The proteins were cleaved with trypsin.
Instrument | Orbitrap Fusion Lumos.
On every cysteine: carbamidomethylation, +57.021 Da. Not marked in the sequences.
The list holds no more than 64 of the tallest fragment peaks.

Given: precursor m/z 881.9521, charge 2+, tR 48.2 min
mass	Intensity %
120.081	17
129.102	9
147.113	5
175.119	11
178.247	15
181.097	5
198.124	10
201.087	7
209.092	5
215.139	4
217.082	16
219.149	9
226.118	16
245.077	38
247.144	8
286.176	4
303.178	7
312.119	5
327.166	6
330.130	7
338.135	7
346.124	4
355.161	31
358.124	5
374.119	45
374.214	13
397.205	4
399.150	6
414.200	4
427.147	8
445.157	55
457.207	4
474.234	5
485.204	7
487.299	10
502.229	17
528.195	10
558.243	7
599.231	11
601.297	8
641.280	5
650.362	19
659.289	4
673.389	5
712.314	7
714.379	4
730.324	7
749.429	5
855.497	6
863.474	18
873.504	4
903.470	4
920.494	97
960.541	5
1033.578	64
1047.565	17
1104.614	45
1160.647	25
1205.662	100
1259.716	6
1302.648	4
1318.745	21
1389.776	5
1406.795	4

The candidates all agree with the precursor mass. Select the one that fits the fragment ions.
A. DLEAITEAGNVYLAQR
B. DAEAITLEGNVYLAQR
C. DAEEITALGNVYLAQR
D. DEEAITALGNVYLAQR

D: DEEAITALGNVYLAQR. b and y ions matched to peaks: 8 for A, 9 for B, 16 for C and 19 for D.

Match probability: 99%
Matched peaks: 175.119 -> y1, 303.178 -> y2, 374.214 -> y3, 487.299 -> y4, 650.362 -> y5, 749.429 -> y6, 863.474 -> y7, 920.494 -> y8, 1033.578 -> y9, 1104.614 -> y10, 1205.662 -> y11, 1318.745 -> y12, 1389.776 -> y13, 245.077 -> b2, 374.119 -> b3, 445.157 -> b4, 558.243 -> b5, 659.289 -> b6, 730.324 -> b7, 903.470 -> y8-NH3, 427.147 -> b4-H2O, 641.280 -> b6-H2O, 712.314 -> b7-H2O, 217.082 -> a2, 346.124 -> a3, 201.087 -> internal EA, 215.139 -> internal IT, 286.176 -> internal AIT, 312.119 -> internal EEA-H2O, 330.130 -> internal EEA